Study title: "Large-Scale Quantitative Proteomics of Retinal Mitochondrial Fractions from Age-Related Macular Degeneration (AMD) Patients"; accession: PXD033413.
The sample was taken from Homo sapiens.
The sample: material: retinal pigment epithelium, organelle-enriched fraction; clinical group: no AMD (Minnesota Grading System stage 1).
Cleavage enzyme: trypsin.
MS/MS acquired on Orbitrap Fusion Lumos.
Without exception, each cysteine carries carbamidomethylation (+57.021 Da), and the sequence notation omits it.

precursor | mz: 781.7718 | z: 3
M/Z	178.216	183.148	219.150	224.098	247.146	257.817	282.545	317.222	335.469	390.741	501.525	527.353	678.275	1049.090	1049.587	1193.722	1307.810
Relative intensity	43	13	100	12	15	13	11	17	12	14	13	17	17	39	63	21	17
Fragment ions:
317.22 y3 +AVK
527.35 y5 +PI
1193.72 y11
1049.09 y19^2
247.15 b2 +FV
1049.59 b19^2
219.15 a2
Suggested sequence: FVDDTFQAILSVNRPIPIAVK
Confidence: highly likely, 90%
Mods: none; Error: -2.7 ppm; Explained intensity: 62%; Cleavages seen: 5 of 20; Order not shown by the fragments: F1-V2, D3-L10, S11-I16, P17-I18, V20-K21